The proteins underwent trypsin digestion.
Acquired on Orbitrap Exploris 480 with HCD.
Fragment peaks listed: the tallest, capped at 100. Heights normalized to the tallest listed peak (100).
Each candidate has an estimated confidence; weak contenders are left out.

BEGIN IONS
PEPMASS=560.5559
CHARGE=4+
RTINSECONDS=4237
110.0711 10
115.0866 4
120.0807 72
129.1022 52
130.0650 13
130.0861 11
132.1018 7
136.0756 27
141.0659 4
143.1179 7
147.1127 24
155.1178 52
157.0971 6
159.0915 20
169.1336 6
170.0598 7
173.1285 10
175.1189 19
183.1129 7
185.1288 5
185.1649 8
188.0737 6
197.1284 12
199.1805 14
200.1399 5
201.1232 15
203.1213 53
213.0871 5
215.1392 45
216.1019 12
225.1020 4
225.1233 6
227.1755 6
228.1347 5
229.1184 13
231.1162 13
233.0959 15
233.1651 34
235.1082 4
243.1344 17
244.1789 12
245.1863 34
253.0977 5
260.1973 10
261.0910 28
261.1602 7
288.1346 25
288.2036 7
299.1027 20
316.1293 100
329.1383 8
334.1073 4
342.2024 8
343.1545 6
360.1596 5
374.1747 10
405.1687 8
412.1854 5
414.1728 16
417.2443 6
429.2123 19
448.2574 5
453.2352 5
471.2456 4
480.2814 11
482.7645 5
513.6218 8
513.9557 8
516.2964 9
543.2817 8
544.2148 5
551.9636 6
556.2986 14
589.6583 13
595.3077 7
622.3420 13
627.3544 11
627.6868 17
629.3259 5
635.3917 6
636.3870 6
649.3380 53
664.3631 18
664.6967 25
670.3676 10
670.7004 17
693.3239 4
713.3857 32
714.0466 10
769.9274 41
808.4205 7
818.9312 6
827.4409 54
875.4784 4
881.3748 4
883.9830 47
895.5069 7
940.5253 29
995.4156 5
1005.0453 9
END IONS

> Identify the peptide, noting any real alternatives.
VMELLDLKWFRWPGHGVR - 0.99

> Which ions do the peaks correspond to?
110.0711: H immonium, 120.0807: F immonium, 159.0915: W immonium, 175.1189: y1, 203.1213: a2, 231.1162: b2, 342.2024: internal LLD, 360.1596: b3, 374.1747: internal MEL, 471.2456: internal ELLD, 482.7645: y8 2+, 513.6218: y12 3+, 513.9557: y12 3+ isotope, 551.9636: y13 3+, 556.2986: y9 2+, 589.6583: y14 3+, 622.3420: y6, 627.3544: y15 3+, 627.6868: y15 3+ isotope, 649.3380: y10 2+, 670.3676: y16 3+, 670.7004: y16 3+ isotope, 713.3857: y11 2+, 714.0466: y17 3+, 769.9274: y12 2+, 808.4205: y7, 818.9312: y13-NH3 2+, 827.4409: y13 2+, 875.4784: y14-NH3 2+, 883.9830: y14 2+, 940.5253: y15 2+, 1005.0453: y16 2+

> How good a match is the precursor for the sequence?
Referenced to the computed m/z of 560.5544, the error is +2.7 ppm.

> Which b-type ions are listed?
b2 and b3.

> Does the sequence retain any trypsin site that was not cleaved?
2 missed: after K8 and R11.

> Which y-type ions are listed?
y1, y6, y7, y8, y9, y10, y11, y12, y13, y14, y15, y16 and y17.